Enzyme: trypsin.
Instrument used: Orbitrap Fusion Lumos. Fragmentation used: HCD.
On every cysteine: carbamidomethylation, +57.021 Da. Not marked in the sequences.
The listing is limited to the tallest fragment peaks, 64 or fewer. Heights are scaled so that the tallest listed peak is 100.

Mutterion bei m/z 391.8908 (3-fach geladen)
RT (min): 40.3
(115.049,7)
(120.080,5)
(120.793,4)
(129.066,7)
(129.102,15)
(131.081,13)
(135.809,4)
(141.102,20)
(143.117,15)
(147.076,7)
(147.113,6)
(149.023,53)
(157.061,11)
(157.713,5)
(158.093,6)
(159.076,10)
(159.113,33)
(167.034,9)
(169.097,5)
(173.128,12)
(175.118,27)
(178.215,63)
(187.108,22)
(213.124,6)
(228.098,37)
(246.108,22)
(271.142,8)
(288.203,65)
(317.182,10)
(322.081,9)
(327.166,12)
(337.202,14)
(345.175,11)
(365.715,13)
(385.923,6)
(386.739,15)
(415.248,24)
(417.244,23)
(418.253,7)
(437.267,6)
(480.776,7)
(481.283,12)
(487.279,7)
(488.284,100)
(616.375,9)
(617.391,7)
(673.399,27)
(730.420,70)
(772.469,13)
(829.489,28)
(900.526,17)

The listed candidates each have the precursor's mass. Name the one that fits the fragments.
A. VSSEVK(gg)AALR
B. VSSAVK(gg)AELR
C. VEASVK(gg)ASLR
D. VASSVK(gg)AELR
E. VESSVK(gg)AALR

B, which is VSSAVK(gg)AELR. The b and y ions that match come to 4 for A, 11 for B, 2 for C, 9 for D and 2 for E.

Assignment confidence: 99%
Assignments:
175.12	y1 +R
288.20	y2 +L
417.24	y3 +E
488.28	y4 +A
730.42	y5 +K(gg)
365.72	y5++
829.49	y6 +V
415.25	y6++
900.53	y7 +A
187.11	b2 +VS
345.18	b4 +SA
158.09	y1-NH3
169.10	b2-H2O
327.17	b4-H2O
159.11	a2
317.18	a4
131.08	SA-CO internal
159.08	SA internal
228.10	SSA-H2O internal
246.11	SSA internal